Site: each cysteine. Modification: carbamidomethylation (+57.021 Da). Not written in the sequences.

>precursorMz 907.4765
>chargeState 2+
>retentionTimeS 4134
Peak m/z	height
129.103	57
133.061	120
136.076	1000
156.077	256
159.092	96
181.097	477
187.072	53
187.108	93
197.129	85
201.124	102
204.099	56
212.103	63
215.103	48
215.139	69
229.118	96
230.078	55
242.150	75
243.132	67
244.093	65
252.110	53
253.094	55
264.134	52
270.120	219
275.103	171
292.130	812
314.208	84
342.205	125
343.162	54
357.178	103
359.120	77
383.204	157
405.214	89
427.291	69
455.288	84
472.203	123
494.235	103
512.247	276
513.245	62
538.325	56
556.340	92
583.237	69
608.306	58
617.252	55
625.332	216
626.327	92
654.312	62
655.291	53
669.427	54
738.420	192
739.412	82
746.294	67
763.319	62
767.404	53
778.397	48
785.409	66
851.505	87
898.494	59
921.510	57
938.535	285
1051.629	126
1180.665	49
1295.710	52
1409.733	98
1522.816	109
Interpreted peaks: imm(Y) 136.076, y1 156.077, int(IS) 201.124, int(EI-28) 215.139, int(LD) 229.118, int(DN) 230.078, int(QL) 242.150, int(EI) 243.132, int(NE) 244.093, y2-18 252.110, y2-17 253.094, a2 264.134, y2 270.120, b2-17 275.103, b2 292.130, int(ISL) 314.208, int(LDN) 343.162, int(QLD) 357.178, int(DNE) 359.120, y3 383.204, b3 405.214, int(ISLL) 427.291, int(LDNE) 472.203, y4-18 494.235, y4 512.247, y5-17 608.306, b5-17 617.252, y5 625.332, y6 738.420, b6-17 746.294, y7 851.505, y8-17 921.510, y8 938.535, y10 1180.665, y12 1409.733, y13 1522.816
Best match: YQLDNEISLLIELNH 99%
Precursor error: +7.0 ppm | Intensity explained: 69% | Precursor neutral mass: 1812.938 Da | Peptide ends: one end was not made by the enzyme | Order taken from the database: Y1-Q2, D4-N5, E6-I7

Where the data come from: The peptides come from proteins digested with trypsin. Run on Q Exactive.